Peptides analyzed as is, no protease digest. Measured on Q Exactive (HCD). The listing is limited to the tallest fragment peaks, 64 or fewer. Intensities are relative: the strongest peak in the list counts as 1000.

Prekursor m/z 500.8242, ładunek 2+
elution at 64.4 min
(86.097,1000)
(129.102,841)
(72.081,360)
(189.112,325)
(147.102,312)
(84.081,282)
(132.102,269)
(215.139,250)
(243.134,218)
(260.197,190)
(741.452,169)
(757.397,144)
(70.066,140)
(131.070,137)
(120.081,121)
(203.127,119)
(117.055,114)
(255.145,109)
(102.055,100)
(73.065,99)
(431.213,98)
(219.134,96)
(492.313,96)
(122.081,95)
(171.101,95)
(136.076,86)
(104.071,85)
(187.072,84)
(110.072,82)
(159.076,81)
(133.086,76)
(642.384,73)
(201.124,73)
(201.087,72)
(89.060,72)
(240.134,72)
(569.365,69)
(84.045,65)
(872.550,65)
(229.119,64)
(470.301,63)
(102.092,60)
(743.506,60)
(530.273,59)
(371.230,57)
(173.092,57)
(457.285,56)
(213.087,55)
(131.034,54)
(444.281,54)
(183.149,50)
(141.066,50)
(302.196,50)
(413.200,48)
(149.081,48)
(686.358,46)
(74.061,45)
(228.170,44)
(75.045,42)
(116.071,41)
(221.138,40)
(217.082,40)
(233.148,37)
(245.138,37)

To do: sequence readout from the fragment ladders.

The neutral mass of the precursor (m/z 500.8242, 2+) is 999.634 Da.

Series: y; read from: C-terminus; start: water plus a proton (19.018):
y1 132.102: +113.084 = L/I
y2 260.197: +128.095 = K
y 743.506: +483.309 = a gap of unknown composition
y 872.550: +129.044 = E
Last y ion to MH+: 128.09 = K

Take a proton (1.007) as the start and read the b series from the N-terminus:
b 371.230: +370.223 = a gap of unknown composition
b 642.384: +271.154 = a gap of unknown composition
b 741.452: +99.068 = V
What is left from the last b ion to MH+ less water: 241.18 = perhaps K + L/I (order unknown)

Between the cleavages of b 371.230 and y 743.506, by the precursor mass: 113.09 = L/I

That gives KEL<271.154>VKL; these steps do not settle the rest. L is written for L/I.

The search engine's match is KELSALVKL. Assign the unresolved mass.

The gap of 271.154 is SAL, calculated 271.153.
Peptide mass: 999.633 Da (calculated).

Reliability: 95%
Assigned peaks:
86.097 → Imm-L/I
72.081 → Imm-V
84.081 → Imm-K-NH3
132.102 → y1
260.197 → y2
741.452 → b7
102.055 → Imm-E
492.313 → parent-NH3^2+
642.384 → b6
240.134 → b2-H2O
84.045 → Imm-E-H2O
872.550 → y8
743.506 → y7
371.230 → b3